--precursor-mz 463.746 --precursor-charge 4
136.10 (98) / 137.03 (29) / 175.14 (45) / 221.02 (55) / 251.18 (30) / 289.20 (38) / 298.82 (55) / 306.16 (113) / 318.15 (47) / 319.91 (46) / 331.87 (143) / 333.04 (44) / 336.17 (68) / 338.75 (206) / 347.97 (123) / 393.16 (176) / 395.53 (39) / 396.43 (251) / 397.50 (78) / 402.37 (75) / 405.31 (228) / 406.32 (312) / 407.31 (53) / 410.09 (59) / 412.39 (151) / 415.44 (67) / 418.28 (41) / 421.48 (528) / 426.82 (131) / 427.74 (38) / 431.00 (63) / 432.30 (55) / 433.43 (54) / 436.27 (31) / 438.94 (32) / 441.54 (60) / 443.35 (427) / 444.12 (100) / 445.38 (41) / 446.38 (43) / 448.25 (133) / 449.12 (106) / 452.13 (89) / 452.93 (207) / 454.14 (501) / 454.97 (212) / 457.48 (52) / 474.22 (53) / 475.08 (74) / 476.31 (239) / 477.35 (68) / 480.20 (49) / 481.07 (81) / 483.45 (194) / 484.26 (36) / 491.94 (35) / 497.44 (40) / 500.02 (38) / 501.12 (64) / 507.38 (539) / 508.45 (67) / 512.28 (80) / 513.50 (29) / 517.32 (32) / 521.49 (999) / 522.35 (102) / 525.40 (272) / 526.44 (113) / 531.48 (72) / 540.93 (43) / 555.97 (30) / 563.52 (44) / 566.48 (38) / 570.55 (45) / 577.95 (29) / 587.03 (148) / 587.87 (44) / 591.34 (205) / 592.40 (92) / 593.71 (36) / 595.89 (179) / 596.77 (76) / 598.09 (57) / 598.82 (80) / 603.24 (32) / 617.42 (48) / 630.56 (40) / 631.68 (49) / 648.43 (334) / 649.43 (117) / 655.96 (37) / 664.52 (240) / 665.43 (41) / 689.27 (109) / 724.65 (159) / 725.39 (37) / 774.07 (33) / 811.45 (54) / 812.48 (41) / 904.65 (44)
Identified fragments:
136.10  Imm-Y
175.14  y1
289.20  y2-NH3
306.16  y2
331.87  b6++
396.43  b7++
405.31  y3
406.32  y7++
412.39  b4
421.48  b11+++
443.35  y11+++
452.93  b8++
476.31  y4
477.35  y4 M+1
481.07  y12+++
483.45  b13+++
507.38  b5-H2O
521.49  b9++
525.40  b5
526.44  b5 M+1
587.03  y10-H2O++
591.34  y5
592.40  y5 M+1
595.89  y10++
648.43  y6
649.43  y6 M+1
664.52  y11++
689.27  b12++
724.65  b13++
811.45  y7
904.65  b8
Leading candidate: RLAALHELHYGDAVMR
ID confidence: 0.99
Calculated monoisotopic mass: 1850.9574 Da | Share of listed intensity explained: 59% | Bond coverage: 12 of 15 | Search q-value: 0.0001 | From protein: Uncharacterized protein (Tb10.70.3940, Q38BP8) | Residues: 191-206 | Precursor neutral mass: 1850.955 Da

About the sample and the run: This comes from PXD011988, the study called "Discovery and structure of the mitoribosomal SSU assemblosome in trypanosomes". Sample organism: Trypanosoma brucei brucei TREU927. The sample: strain: TREU927; material: affinity-purified mitoribosomal small subunit assembly intermediate. The protease here was trypsin. The instrument in this experiment was LTQ Orbitrap Elite. Fragments were measured at unit resolution, so match them within 0.5 m/z.